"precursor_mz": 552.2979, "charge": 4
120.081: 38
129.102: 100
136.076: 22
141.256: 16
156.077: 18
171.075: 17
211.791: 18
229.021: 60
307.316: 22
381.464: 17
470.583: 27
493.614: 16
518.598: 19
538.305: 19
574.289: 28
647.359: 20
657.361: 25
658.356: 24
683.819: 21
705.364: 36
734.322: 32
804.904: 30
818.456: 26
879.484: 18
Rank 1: KKDLLEIDRFTIC[Carbamidomethyl]GNRID
ID confidence: 90%
PTMs: carbamidomethylation on C13
Formula: C95H160N28O30S
Precursor mass error: +2.2 ppm
Bond coverage: 5 of 17
From protein: Transmembrane anterior posterior transformation protein 1 homolog (TAPT1, Q6NXT6)
Species: Homo sapiens
Ion assignments: b2(2+) at 129.102, imm. F at 120.081, y6 at 734.322, y13(2+) at 804.904, y5 at 574.289, y11(2+) at 683.819

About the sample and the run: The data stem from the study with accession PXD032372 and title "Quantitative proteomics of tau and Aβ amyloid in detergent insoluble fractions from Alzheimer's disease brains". The sample was prepared from Homo sapiens. Sample conditions: material: frontal cortex; clinical group: Alzheimer's disease. Protease used: Lys-N. Instrument and fragmentation method: Orbitrap Eclipse, HCD.